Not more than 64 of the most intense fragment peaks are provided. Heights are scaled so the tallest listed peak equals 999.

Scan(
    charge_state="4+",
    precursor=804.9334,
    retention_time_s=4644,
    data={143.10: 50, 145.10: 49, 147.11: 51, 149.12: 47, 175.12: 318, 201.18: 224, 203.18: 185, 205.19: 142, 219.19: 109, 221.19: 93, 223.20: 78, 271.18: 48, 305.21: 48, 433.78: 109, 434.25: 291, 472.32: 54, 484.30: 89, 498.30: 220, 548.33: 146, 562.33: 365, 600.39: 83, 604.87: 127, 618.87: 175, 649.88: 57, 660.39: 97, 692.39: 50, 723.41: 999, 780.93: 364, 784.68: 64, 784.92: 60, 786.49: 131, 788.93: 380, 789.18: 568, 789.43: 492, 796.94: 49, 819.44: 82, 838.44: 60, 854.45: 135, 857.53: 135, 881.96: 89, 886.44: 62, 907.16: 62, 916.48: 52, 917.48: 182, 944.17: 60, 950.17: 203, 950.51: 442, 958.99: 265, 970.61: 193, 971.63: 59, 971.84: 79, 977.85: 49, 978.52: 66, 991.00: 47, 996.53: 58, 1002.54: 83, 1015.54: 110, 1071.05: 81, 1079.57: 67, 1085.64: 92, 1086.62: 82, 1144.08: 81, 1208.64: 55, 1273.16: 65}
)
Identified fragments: 175.12 [y1], 271.18 [y2-NH3], 305.21 [tag ion], 433.78 [b2 2+], 434.25 [b1], 472.32 [y4], 498.30 [b3 2+], 562.33 [b4 2+], 600.39 [y5], 618.87 [b5 2+], 649.88 [y12 2+], 692.39 [b6 2+], 723.41 [y13 2+], 780.93 [y14 2+], 786.49 [y7], 788.93 [parent-CH4SO 4+], 789.18 [parent-CH4SO 4+ isotope], 789.43 [parent-CH4SO 4+ 2nd isotope], 838.44 [y15 2+], 857.53 [y8], 881.96 [y16 2+], 886.44 [b10 2+], 917.48 [y17 2+], 958.99 [y18-CH4SO 2+], 970.61 [y9], 991.00 [y18 2+], 1085.64 [y10]
Rank 1: [iTRAQ8plex]-EK[iTRAQ8plex]EQLM[Oxidation]ASDDFGRDLASVQALLR, 0.99
Modified residues: an iTRAQ 8-plex tag on the N-terminus, an iTRAQ 8-plex tag on K2 and oxidation on M6
Elemental formula: C124[13C]14H230N38[15N]2O45S
Calculated monoisotopic mass: 3215.7070 Da
Share of listed intensity explained: 62%
Cleavages seen: 18 of 22
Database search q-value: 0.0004
Stretches of unproven order: G12-R13, S17-V18, A20-L22

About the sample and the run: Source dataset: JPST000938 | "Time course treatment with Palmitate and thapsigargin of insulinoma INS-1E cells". Sample source (organism): Rattus rattus. Sample conditions: material: INS-1E insulinoma cells; strain: INS-1E. The digestion used trypsin. The instrument was LTQ Orbitrap Velos, and the fragmentation method was HCD.